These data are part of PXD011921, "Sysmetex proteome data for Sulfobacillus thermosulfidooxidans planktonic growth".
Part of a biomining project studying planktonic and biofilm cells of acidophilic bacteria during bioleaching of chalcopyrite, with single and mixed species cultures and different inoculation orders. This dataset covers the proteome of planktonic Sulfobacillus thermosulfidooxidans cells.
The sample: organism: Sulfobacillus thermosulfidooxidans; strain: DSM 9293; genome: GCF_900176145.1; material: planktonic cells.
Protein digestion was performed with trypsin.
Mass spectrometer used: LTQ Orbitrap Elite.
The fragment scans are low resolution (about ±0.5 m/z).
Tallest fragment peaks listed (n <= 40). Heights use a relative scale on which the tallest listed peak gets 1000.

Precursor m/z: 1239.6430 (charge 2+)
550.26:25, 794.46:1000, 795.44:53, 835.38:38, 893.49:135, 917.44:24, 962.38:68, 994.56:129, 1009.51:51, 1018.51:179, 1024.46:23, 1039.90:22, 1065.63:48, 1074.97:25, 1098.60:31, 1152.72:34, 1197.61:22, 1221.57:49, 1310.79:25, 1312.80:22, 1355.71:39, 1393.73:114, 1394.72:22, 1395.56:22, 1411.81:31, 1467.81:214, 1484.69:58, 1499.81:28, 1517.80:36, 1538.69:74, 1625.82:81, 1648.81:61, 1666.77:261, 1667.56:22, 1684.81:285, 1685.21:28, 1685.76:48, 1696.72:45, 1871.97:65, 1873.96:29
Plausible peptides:
1. ESLLPELASAGEESATVPFLVYR - 99%
Chemical formula: C112H176N26O37
Theoretical neutral mass: 2477.2690 Da
Share of listed intensity explained: 82%
Fragment matches: 550.26: y4, 794.46: y6, 795.44: y6 13C, 835.38: b8-18, 893.49: y7, 994.56: y8, 1009.51: y19-18(2+), 1018.51: y19(2+), 1065.63: y9, 1074.97: y20(2+), 1152.72: y10, 1197.61: b12, 1393.73: y12-17, 1394.72: y12-17 13C, 1395.56: b14-18, 1467.81: y13, 1484.69: b15, 1538.69: y14, 1625.82: y15, 1666.77: b17-18, 1684.81: b17, 1696.72: y16